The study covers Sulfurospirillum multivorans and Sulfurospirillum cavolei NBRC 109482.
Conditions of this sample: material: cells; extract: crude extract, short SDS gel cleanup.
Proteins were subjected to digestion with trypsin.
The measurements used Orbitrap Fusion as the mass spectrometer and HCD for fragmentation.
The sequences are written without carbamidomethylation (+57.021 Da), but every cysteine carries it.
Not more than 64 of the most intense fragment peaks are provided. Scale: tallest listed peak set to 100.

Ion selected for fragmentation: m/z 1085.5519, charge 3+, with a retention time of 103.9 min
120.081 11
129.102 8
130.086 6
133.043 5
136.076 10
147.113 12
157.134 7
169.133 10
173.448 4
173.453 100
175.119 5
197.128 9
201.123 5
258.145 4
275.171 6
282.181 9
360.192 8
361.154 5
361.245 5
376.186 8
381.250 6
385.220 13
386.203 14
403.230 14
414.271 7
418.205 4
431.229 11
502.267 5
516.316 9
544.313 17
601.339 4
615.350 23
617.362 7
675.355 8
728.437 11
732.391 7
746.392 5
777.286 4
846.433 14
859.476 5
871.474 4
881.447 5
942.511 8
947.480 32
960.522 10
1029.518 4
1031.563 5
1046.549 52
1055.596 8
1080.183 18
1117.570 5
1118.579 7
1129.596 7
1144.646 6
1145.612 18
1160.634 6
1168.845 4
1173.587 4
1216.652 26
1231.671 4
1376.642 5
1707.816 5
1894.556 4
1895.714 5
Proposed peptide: ALPVYAIMTLAATGSEMNGFAVVTNDTIQQK, 99%
Bond coverage: 19 of 30
Organism: Sulfurospirillum multivorans
Order taken from the database: A1-P3, L10-A11, A12-F20
Ions assigned:
ion	m/z
y9	1046.549
y8	947.480
y11	1216.652
b6	615.350
y10	1145.612
b5	544.313
y3	403.230
y7	846.433
y3-17	386.203
y3-18	385.220
y1	147.113
PVYA internal	431.229
imm. F	120.081
b7	728.437
imm. Y	136.076
PV-28 internal	169.133
b9	960.522
b3	282.181
PV internal	197.128
y4	516.316
y1-18	129.102
b10-18	1055.596
PVY internal	360.192
PVYAIM internal	675.355
b9-18	942.511
y5	617.362
a2	157.134
y6	732.391
b4	381.250
y2	275.171
b11	1144.646
y1-17	130.086
b8	859.476
VT internal	201.123
y9-17	1029.518
y2-17	258.145